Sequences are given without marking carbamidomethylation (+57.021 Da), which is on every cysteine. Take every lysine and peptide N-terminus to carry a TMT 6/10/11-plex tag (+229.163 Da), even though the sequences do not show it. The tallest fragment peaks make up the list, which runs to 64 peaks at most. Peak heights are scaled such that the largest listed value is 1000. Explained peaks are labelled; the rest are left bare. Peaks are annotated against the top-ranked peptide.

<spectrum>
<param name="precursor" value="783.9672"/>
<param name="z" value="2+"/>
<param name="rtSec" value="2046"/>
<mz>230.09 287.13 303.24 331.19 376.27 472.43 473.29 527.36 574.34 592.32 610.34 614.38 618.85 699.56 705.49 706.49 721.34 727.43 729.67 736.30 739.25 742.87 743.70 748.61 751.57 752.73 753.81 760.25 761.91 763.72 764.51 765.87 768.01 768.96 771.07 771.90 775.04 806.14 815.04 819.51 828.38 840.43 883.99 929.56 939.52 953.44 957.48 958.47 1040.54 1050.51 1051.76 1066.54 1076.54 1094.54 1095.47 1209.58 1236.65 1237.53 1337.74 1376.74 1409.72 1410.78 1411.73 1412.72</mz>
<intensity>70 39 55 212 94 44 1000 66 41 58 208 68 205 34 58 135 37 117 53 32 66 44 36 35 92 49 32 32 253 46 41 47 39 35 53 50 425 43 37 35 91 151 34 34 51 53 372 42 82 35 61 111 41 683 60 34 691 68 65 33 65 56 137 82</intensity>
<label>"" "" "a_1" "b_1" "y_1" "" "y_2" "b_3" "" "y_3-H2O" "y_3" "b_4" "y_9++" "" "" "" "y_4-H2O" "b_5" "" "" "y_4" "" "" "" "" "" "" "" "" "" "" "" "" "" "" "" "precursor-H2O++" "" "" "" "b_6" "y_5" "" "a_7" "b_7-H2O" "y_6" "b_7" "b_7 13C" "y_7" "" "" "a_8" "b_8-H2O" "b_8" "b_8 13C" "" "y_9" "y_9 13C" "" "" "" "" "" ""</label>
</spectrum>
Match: TPVSITEHPK
Est. probability: 99%
Mods: only the fixed ones
Monoisotopic mass: 1565.9183 Da
Explained intensity: 71%
Bond coverage: 8 of 9
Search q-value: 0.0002
Taxon: Homo sapiens

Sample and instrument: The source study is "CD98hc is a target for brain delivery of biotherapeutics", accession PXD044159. In terms of species, the sample is from Homo sapiens. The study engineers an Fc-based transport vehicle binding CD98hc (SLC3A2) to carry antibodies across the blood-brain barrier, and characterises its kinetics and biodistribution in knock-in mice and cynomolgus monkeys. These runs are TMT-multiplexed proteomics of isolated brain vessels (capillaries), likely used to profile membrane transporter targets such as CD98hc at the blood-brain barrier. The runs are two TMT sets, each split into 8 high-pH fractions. Digest: trypsin. Recorded with CID fragmentation (instrument: Orbitrap Fusion). Fragment m/z values are accurate only to about 0.5.